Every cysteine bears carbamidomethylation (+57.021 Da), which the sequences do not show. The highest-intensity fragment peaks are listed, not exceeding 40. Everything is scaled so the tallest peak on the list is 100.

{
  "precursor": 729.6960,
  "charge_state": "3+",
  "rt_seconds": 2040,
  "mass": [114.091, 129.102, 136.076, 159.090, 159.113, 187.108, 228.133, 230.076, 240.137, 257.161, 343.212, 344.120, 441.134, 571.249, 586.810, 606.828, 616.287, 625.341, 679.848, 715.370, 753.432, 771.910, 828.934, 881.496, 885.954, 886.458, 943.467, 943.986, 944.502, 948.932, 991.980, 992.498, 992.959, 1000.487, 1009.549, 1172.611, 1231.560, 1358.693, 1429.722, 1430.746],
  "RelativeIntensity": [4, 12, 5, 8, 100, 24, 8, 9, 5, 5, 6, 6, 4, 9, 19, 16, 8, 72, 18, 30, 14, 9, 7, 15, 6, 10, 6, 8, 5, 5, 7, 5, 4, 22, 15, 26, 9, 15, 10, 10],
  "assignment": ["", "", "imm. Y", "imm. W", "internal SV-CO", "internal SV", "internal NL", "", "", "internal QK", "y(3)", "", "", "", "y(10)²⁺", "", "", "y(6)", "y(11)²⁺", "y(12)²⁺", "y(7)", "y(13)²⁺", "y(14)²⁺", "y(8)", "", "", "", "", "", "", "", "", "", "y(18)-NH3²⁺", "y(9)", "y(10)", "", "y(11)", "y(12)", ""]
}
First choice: [+42.0106]-QSVSSNLAWYQQKPGQAPR
ID confidence: good
Also possible: none close
Modifications: acetylation on the N-terminus | Mass error: -9.5 ppm | Share of listed intensity explained: 74% | Cleavages seen: 10 of 18 | Observed mass: 2186.066 Da | Order not fixed by the main ion series: Q1-S5, P14-Q16, A17-R19

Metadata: The origin of the sample is Homo sapiens. Frag. method: HCD.